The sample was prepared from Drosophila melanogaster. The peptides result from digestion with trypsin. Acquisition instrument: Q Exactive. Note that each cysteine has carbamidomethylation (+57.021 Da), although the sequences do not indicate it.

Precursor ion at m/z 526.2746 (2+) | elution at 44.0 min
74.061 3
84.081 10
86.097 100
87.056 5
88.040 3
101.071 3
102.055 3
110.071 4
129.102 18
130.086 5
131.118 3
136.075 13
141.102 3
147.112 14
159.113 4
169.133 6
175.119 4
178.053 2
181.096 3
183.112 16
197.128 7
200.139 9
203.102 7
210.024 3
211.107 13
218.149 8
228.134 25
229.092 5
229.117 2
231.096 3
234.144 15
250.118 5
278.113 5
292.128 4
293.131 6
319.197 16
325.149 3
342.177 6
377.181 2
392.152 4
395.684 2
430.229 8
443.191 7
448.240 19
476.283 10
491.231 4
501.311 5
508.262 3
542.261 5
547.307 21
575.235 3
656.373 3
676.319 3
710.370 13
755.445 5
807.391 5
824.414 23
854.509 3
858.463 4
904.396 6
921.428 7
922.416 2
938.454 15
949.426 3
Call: LNNYVETAK, probability 99%
PTMs: none | Molecular formula: C46H74N12O16 | Calculated monoisotopic mass: 1050.5346 Da | Intensity explained: 72% | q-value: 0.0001 | Observed mass: 1050.535 Da
Interpreted peaks: imm(T) 74.061, imm(K-NH3) 84.081, imm(L/I) 86.097, imm(N) 87.056, imm(E) 102.055, y1-H2O 129.102, y1-NH3 130.086, imm(Y) 136.075, y1 147.112, a2 200.139, int. ET-CO 203.102, b2-NH3 211.107, y2 218.149, b2 228.134, int. NN 229.092, int. VE 229.117, int. ET 231.096, int. NY-CO 250.118, int. NY 278.113, y3 319.197, b3-NH3 325.149, b3 342.177, int. NYV 377.181, int. NNY 392.152, y4-H2O 430.229, y4 448.240, y5 547.307, y6 710.370, y7-NH3 807.391, y7 824.414, y8-NH3 921.428, y8 938.454